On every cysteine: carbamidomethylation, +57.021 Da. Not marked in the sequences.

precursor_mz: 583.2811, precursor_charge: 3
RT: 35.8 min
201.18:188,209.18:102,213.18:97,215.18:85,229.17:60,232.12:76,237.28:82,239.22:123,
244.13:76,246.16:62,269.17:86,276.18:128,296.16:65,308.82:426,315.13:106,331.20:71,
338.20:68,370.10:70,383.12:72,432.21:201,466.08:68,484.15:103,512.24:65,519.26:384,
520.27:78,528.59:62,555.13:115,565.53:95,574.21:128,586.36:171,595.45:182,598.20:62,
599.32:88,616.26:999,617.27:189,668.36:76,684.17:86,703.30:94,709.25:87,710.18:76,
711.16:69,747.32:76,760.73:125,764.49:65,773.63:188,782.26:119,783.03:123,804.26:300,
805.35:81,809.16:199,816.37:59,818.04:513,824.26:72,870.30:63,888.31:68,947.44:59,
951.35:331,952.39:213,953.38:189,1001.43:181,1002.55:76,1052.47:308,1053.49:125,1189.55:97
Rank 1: IAENMHTFGMPSTVGR
Chance of being right: 99%
Other contenders: nothing close
Chemical formula: C74H118N22O23S2 | Theoretical neutral mass: 1746.8182 Da | Bonds covered: 12 of 15 | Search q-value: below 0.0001 | From protein: HTH-type transcriptional repressor OpcR (opcR, O34709) | Location: 20-35 | Precursor neutral mass: 1746.821 Da | Order not fixed by the main ion series: E3-M5, G15-R16
Labelled peaks:
201.18:188 [?],209.18:102 [?],213.18:97 [?],215.18:85 [?],229.17:60 [?],232.12:76 [y2],237.28:82 [?],239.22:123 [?],
244.13:76 [?],246.16:62 [?],269.17:86 [?],276.18:128 [?],296.16:65 [b3-H2O],308.82:426 [y6²⁺],315.13:106 [?],331.20:71 [y3],
338.20:68 [?],370.10:70 [?],383.12:72 [?],432.21:201 [y4],466.08:68 [?],484.15:103 [?],512.24:65 [?],519.26:384 [y5],
520.27:78 [y5 isotope],528.59:62 [?],555.13:115 [?],565.53:95 [?],574.21:128 [?],586.36:171 [y11-H2O²⁺],595.45:182 [y11²⁺],598.20:62 [y6-H2O],
599.32:88 [y6-NH3],616.26:999 [y6],617.27:189 [y6 isotope],668.36:76 [a6],684.17:86 [?],703.30:94 [?],709.25:87 [?],710.18:76 [?],
711.16:69 [?],747.32:76 [y7],760.73:125 [?],764.49:65 [?],773.63:188 [?],782.26:119 [y14²⁺],783.03:123 [?],804.26:300 [y8],
805.35:81 [y8 isotope],809.16:199 [?],816.37:59 [?],818.04:513 [y15²⁺],824.26:72 [?],870.30:63 [?],888.31:68 [?],947.44:59 [?],
951.35:331 [y9],952.39:213 [y9 isotope],953.38:189 [?],1001.43:181 [b9],1002.55:76 [b9 isotope],1052.47:308 [y10],1053.49:125 [y10 isotope],1189.55:97 [y11]

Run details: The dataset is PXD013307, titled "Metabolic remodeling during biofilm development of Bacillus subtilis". Biological source: Bacillus subtilis subsp. subtilis NCIB 3610 = ATCC 6051 = DSM 10. Sample conditions: strain: NCIB 3610; material: pellicle biofilm cells; time: 32 h. Digestion enzyme: trypsin. Fragmentation by HCD. Low-resolution MS/MS; allow 0.5 m/z on fragment masses.